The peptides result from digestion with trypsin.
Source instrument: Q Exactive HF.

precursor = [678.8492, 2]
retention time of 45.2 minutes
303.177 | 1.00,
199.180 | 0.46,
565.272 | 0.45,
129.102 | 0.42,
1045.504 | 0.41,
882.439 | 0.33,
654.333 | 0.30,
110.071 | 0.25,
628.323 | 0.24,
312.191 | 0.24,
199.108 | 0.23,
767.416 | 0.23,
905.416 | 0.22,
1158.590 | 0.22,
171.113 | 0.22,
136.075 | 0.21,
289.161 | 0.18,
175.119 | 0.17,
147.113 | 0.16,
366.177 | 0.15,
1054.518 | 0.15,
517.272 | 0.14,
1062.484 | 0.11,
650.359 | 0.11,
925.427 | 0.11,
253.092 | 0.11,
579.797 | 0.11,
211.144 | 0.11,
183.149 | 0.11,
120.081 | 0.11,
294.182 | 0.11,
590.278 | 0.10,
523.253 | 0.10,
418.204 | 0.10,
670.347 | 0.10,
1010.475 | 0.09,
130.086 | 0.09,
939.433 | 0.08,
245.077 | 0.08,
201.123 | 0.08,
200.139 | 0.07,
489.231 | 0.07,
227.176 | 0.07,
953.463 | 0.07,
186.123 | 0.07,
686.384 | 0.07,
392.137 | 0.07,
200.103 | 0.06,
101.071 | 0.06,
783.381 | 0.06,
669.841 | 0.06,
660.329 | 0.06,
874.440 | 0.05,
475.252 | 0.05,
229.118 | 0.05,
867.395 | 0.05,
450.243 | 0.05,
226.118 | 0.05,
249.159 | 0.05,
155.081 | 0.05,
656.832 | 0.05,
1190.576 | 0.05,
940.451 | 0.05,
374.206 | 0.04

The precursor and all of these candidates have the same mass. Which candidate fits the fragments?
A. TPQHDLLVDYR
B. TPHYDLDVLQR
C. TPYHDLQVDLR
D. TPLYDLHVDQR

D, sequence TPLYDLHVDQR.

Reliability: 99%
What each peak is: y1 at 175.119, y2 at 303.177, y3 at 418.204, y4 at 517.272, y5 at 654.333, y6 at 767.416, y7 at 882.439, y8 at 1045.504, y8++ at 523.253, y9 at 1158.590, y9++ at 579.797, y10++ at 628.323, b2 at 199.108, b3 at 312.191, b4 at 475.252, b5 at 590.278, b9 at 1054.518, b3-H2O at 294.182, a2 at 171.113, p-H2O++ at 669.841, internal-PL-CO at 183.149, internal-DL-CO at 201.123, internal-PL at 211.144, internal-DL at 229.118, internal-DLH at 366.177, internal-PLY at 374.206, internal-PLYD at 489.231, imm. Q at 101.071, imm. H at 110.071, imm. Y at 136.075, p-H2O++ iso1 at 670.347